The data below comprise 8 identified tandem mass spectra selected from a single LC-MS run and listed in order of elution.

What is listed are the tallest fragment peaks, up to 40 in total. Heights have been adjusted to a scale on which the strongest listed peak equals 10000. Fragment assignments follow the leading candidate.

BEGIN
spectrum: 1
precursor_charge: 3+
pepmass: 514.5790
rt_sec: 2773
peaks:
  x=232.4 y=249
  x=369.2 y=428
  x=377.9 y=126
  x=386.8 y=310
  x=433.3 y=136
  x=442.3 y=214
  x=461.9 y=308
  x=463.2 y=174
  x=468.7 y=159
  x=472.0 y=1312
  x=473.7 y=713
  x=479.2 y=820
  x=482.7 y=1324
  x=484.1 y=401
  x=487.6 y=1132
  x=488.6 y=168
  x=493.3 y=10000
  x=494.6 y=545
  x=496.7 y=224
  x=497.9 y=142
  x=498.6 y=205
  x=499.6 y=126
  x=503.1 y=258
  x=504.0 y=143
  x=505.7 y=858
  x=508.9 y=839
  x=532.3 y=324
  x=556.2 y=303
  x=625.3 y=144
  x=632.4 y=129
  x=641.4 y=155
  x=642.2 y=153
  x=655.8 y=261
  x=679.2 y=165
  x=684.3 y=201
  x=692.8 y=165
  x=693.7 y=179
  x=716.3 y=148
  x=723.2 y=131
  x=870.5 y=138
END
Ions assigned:
369.2 → y(3) +HGR
532.3 → y(4) +Y
493.3 → y(7)(2+) +C[Carbamidomethyl]M[Oxidation]M[Oxidation]
442.3 → b(2) +[TMT6plex]-LV
556.2 → b(3) +N
505.7 → b(6)(2+) +C[Carbamidomethyl]M[Oxidation]M[Oxidation]
655.8 → b(8)(2+) +YH
684.3 → b(9)(2+) +G
496.7 → b(6)-H2O(2+)
508.9 → precursor-H2O(3+)
Peptide matches:
#1 [TMT6plex]-LVNC[Carbamidomethyl]M[Oxidation]M[Oxidation]YHGR (99%)
Modifications: a TMT 6/10/11-plex tag on the N-terminus, carbamidomethylation on C4, oxidation on M5 and oxidation on M6 | Mass error: +0.0 ppm | Intensity explained: 57% | Source protein: 40S ribosomal protein S5-2 (PAPYR_2054, A0ABQ8UT22)

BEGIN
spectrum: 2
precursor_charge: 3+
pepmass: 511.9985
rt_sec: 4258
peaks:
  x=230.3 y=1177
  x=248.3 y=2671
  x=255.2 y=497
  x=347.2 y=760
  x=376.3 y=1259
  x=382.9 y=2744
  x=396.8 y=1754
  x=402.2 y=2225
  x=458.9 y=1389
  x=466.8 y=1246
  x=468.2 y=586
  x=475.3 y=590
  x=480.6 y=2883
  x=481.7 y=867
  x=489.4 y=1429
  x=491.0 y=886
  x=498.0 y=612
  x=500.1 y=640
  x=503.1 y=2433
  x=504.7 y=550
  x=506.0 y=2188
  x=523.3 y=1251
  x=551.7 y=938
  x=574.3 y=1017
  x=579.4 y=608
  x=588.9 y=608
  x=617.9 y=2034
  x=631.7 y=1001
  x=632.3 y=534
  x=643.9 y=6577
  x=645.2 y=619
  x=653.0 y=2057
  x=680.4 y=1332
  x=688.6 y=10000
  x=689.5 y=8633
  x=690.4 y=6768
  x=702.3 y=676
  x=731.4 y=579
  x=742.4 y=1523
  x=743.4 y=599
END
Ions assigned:
376.3 → y(1) +K[TMT6plex]
489.4 → y(2) +L
731.4 → y(4) +LE
402.2 → b(3)(2+) +[TMT6plex]-SK[TMT6plex]E
458.9 → b(4)(2+) +L
523.3 → b(5)(2+) +E
Peptide matches:
#1 [TMT6plex]-SK[TMT6plex]ELELK[TMT6plex] (90%)
Modifications: a TMT 6/10/11-plex tag on the N-terminus, a TMT 6/10/11-plex tag on K2 and a TMT 6/10/11-plex tag on K7 | Mass error: -0.6 ppm | Intensity explained: 11% | Source protein: RBR-type E3 ubiquitin transferase (PAPYR_625, A0ABQ8V0M3)

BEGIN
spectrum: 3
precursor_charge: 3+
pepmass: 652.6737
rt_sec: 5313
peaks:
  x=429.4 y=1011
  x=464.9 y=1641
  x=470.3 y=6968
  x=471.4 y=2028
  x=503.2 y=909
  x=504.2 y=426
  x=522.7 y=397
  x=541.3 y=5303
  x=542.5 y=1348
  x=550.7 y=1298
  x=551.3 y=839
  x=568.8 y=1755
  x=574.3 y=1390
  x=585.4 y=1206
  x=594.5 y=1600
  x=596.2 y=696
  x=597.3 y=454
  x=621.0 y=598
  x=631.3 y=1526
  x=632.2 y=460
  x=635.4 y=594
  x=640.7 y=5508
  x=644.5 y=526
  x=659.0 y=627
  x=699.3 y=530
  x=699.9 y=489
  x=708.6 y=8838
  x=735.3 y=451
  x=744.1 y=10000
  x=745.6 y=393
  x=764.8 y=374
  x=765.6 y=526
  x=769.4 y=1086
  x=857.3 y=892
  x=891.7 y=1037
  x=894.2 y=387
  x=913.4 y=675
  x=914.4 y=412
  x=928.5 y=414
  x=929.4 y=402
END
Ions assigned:
470.3 → y(4)
541.3 → y(5) +A
769.4 → y(7) +EV
503.2 → b(3) +[TMT6plex]-MAA
574.3 → b(4) +A
631.3 → b(5) +G
857.3 → b(7) +PE
928.5 → b(8) +A
464.9 → b(8)(2+)
594.5 → b(11)(2+) +DGS
708.6 → b(13)(2+) +EV
744.1 → b(14)(2+) +A
891.7 → b(17)(2+) +PVV
585.4 → b(11)-H2O(2+)
699.3 → b(13)-H2O(2+)
550.7 → b(10)(2+) or y(11)(2+)
471.4 → y(4) M+1
542.5 → y(5) M+1
632.2 → b(5) M+1
Peptide matches:
#1 [TMT6plex]-MAAAGPEADGSEVAPVVR (99%)
Modifications: a TMT 6/10/11-plex tag on the N-terminus | Mass error: +0.4 ppm | Intensity explained: 73% | Source protein: Ion-transporting P-type ATPase (PAPYR_4941, A0ABQ8UL26)

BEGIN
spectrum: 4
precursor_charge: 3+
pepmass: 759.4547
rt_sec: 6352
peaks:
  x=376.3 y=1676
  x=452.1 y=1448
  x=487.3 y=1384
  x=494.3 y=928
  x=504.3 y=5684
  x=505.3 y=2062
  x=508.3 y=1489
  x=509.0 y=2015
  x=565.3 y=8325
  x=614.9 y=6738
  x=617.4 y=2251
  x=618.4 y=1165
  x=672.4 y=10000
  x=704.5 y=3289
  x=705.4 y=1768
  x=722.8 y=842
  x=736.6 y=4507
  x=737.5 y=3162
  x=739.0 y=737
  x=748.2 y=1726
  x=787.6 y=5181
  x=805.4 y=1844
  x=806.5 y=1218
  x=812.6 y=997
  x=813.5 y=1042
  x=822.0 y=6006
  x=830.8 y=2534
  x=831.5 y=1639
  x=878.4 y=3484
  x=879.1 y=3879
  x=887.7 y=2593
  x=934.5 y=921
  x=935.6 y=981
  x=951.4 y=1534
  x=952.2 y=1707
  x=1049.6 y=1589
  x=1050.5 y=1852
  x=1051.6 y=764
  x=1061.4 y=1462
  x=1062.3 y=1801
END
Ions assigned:
376.3 → y(1) +K[TMT6plex]
504.3 → y(2) +Q
617.4 → y(3) +I
704.5 → y(4) +S
805.4 → y(5) +T
934.5 → y(6) +E
1049.6 → y(7) +D
508.3 → b(5)(2+)
614.9 → b(7)(2+) +LV
672.4 → b(8)(2+) +D
736.6 → b(9)(2+) +E
830.8 → b(11)(2+) +TS
951.4 → b(13)(2+) +IQ
487.3 → y(2)-NH3
505.3 → y(2) M+1
618.4 → y(3) M+1
705.4 → y(4) M+1
806.5 → y(5) M+1
Peptide matches:
#1 [TMT6plex]-K[TMT6plex]MPSILVDETSIQK[TMT6plex] (99%)
Modifications: a TMT 6/10/11-plex tag on the N-terminus, a TMT 6/10/11-plex tag on K1 and a TMT 6/10/11-plex tag on K14 | Mass error: -0.3 ppm | Intensity explained: 50% | Source protein: Proteasome subunit alpha type (PAPYR_948, A0ABQ8UUW4)

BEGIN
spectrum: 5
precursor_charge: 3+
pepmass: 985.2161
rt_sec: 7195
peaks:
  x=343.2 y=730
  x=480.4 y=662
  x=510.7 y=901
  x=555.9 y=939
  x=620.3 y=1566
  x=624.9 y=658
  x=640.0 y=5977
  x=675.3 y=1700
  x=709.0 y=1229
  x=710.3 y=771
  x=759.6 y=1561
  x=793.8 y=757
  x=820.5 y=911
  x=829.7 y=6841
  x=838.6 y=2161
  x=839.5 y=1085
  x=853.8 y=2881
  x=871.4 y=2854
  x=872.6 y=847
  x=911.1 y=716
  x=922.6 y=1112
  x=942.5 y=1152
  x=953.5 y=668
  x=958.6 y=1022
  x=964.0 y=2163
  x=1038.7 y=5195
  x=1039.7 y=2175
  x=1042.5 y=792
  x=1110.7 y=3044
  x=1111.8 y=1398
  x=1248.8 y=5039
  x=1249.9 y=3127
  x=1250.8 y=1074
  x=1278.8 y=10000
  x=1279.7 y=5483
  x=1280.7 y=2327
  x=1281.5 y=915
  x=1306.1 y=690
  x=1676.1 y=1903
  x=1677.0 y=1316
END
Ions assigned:
343.2 → y(3) +PAR
871.4 → y(9)
942.5 → y(10) +A
1110.7 → y(12) +PA
555.9 → y(12)(2+)
640.0 → y(14)(2+) +PA
675.3 → y(15)(2+) +A
853.8 → y(19)(2+)
958.6 → y(21)(2+) +PL
838.6 → b(6)
1038.7 → b(8) +SL
1248.8 → b(10) +PL
624.9 → b(10)(2+)
709.0 → b(12)(2+) +PA
759.6 → b(13)(2+) +T
1676.1 → b(15) +SA
922.6 → b(17)(2+) +PA
1042.5 → b(20)(2+) +PAA
1306.1 → b(26)(2+)
820.5 → b(6)-H2O
829.7 → b(15)-H2O(2+)
1278.8 → y(27)(2+) or y(14)
839.5 → b(6) M+1
872.6 → y(9) M+1
1039.7 → b(8) M+1
1111.8 → y(12) M+1
1249.9 → b(10) M+1
1677.0 → b(15) M+1
Peptide matches:
#1 [TMT6plex]-APQLAQSLPLPATSAPAPAAPSATATPAR (90%)
Modifications: a TMT 6/10/11-plex tag on the N-terminus | Mass error: +1.0 ppm | Intensity explained: 79% | Source protein: Vacuolar protein 8 (PAPYR_4553, A0ABQ8UMI9)

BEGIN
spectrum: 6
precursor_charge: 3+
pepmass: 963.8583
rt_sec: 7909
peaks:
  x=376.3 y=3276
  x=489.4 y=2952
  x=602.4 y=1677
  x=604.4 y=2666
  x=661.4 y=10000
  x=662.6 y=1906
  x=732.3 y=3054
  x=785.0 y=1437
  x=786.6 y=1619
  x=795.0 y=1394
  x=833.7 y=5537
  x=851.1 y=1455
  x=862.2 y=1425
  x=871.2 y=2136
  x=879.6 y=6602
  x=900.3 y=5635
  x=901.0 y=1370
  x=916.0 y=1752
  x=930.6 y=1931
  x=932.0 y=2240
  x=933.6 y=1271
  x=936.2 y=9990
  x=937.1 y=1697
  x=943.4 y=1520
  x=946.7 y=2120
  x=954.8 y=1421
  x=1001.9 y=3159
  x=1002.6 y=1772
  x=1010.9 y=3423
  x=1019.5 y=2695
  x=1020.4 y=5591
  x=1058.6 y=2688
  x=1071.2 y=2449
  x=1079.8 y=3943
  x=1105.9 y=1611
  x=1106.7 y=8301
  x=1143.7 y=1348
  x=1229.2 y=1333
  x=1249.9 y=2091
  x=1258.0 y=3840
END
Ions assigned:
376.3 → y(1) +K[TMT6plex]
489.4 → y(2) +L
604.4 → y(3) +D
661.4 → y(4) +G
732.3 → y(5) +A
833.7 → y(6) +T
1019.5 → y(8) +SV
602.4 → b(4)
930.6 → b(7) +TNI
1058.6 → b(8) +Q
851.1 → b(15)(2+)
879.6 → b(16)(2+) +G
936.2 → b(17)(2+) +I
1079.8 → b(20)(2+) +SVT
1143.7 → b(22)(2+) +AG
1258.0 → b(24)(2+) +DL
1002.6 → y(8)-NH3
Peptide matches:
#1 [TMT6plex]-DGTVTNIQTGANDALGISVTAGDLK[TMT6plex] (90%)
Modifications: a TMT 6/10/11-plex tag on the N-terminus and a TMT 6/10/11-plex tag on K25 | Mass error: +1.2 ppm | Intensity explained: 53% | Source protein: Citrate lyase alpha chain (PAPYR_9652, A0ABQ8U7X2)

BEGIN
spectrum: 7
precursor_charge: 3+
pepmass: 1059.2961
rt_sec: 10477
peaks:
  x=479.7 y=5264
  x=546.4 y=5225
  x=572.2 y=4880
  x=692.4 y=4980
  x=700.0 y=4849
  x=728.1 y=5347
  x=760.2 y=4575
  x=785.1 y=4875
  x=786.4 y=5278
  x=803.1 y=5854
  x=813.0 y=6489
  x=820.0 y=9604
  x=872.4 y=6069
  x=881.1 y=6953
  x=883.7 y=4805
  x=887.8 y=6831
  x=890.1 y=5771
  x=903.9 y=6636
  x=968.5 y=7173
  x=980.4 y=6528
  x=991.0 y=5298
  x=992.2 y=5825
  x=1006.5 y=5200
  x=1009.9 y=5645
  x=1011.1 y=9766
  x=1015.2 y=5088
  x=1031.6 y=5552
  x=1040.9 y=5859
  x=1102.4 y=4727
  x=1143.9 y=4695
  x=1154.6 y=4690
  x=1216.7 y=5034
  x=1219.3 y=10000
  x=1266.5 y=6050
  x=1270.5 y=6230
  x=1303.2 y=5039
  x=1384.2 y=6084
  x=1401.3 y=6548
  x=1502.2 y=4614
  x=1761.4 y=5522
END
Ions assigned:
1143.9 → y(6)
803.1 → y(11)(2+)
881.1 → y(13)(2+) +GV
692.4 → y(16)(3+) +LSL
1303.2 → y(22)(2+)
1031.6 → b(9)
1401.3 → b(25)(2+)
728.1 → b(14)-H2O(2+)
786.4 → y(5) or b(15)(2+)
Peptide matches:
#1 [TMT6plex]-SAALGATVMALSLGVGAFVSK[TMT6plex]PLEAK[TMT6plex] (90%)
Modifications: a TMT 6/10/11-plex tag on the N-terminus, a TMT 6/10/11-plex tag on K21 and a TMT 6/10/11-plex tag on K26 | Mass error: +0.2 ppm | Intensity explained: 21% | Source protein: Membrane carrier 4 (PAPYR_9238, M4QWA2)

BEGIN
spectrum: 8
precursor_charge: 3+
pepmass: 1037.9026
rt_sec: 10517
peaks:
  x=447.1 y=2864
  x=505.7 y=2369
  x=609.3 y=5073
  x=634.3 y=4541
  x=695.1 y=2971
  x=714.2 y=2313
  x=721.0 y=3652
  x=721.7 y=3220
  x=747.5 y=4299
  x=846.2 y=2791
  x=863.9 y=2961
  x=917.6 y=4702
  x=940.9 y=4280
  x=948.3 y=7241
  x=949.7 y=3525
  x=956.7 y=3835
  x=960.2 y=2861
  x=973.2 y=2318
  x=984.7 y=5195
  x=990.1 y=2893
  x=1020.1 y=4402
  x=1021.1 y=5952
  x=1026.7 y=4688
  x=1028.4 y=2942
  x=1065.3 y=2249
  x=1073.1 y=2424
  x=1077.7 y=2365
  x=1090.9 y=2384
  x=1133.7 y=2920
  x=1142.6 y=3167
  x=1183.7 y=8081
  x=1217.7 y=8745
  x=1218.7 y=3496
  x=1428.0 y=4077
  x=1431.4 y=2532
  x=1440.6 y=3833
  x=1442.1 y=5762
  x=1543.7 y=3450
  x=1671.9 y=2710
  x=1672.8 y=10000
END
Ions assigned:
634.3 → y(3) +EEK[TMT6plex]
747.5 → y(4) +L
1440.6 → y(11)
721.0 → y(11)(2+)
948.3 → y(15)(2+)
1217.7 → b(10)
1671.9 → b(14)
1133.7 → y(19)(2+) or b(20)(2+)
1218.7 → b(10) M+1
Peptide matches:
#1 [TMT6plex]-IVFAGEGDQAPDLEPGDVIIVLEEK[TMT6plex] (90%)
Modifications: a TMT 6/10/11-plex tag on the N-terminus and a TMT 6/10/11-plex tag on K25 | Mass error: +2.1 ppm | Intensity explained: 26% | Source protein: DnaJ subfamily A member 2 (PAPYR_431, A0ABQ8UVP4)

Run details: The sample was prepared from Paratrimastix pyriformis. The sample: material: cells; tmt channels: differential centrifugation subcellular fractions (LOPIT). Proteins were cut into peptides with trypsin. The peptide ions were fragmented by CID; the mass spectrometer was Orbitrap Fusion. Fragment m/z values are accurate only to about 0.5.